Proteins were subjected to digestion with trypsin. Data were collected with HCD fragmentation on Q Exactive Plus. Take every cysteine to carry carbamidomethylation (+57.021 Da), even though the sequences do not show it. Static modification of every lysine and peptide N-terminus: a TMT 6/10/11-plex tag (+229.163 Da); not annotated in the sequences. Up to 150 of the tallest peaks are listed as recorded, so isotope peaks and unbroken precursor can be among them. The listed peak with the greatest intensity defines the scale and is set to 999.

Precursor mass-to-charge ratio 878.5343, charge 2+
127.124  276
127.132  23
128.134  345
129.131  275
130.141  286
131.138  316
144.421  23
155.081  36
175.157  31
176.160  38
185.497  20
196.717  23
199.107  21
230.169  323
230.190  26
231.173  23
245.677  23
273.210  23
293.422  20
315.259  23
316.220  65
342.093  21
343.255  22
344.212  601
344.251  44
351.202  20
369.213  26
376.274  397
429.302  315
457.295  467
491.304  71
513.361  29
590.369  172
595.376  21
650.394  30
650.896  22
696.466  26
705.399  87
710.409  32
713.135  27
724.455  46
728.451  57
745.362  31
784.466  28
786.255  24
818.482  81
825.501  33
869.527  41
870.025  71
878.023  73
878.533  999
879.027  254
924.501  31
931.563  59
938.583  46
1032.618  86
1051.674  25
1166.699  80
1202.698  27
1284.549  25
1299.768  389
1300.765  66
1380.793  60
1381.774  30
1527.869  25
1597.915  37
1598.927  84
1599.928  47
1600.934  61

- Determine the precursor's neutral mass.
  1755.054 Da, from (m/z − 1.00728) × 2.

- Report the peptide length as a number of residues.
  The peptide has 12 residues.

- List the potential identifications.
  NIPGITLLDVN[Deamidated]K
ID confidence: 99%

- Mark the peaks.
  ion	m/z
parent++	878.533
b1+	344.212
b2+	457.295
y1+	376.274
y10+	1299.768
tag reporter	128.134
whole tag	230.169
tag reporter	131.138
a2+	429.302
tag reporter	130.141
tag reporter	127.124
tag reporter	129.131
parent++ M+1	879.027
y3+	590.369
y4+	705.399
y7+	1032.618
y5+	818.482
b9+	1166.699
parent-NH3++	870.025
y2+	491.304
y10+ M+1	1300.765
a1+	316.220
b11+	1380.793
y6+	931.563
b5+	724.455
b7+	938.583
parent-H2O++	869.527
int PG	155.081
b6+	825.501
y10++	650.394
int PGIT	369.213
b8+	1051.674
tag reporter	127.132
whole tag M+1	231.173
y10++ M+1	650.896

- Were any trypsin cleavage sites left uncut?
  None present.

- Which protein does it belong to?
  Ribosomal protein L4 (RPL4, A0A8V0Z4U8), residues 224 to 235 (other genes whose proteins hold it: 2).

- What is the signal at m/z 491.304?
  Identity of m/z 491.304: y2+ - the last 2 residues (NK), charge 1+.

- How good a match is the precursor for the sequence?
  -0.4 ppm, based on a calculated m/z of 878.5347.